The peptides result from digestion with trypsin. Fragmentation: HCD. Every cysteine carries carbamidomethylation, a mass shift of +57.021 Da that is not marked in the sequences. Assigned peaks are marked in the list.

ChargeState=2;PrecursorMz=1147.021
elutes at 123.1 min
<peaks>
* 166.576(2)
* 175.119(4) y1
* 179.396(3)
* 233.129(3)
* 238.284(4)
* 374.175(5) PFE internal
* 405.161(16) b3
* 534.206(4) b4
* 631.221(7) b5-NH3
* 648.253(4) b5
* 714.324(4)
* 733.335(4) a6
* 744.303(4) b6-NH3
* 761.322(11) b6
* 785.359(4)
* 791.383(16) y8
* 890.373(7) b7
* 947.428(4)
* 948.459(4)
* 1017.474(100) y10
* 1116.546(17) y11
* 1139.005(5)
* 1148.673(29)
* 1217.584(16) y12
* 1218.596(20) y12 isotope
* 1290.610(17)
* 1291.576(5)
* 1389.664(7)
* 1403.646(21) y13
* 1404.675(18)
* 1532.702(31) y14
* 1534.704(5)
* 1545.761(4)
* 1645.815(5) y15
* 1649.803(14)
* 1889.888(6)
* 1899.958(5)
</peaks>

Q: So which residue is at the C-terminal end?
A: R = arginine.

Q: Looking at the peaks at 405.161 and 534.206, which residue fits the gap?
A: Here the gap is 129.045, a match for glutamate (E) with its residue mass of 129.043.

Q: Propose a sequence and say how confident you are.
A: CPFENIEWTVPEGGGGPQYR
Match probability: 0.99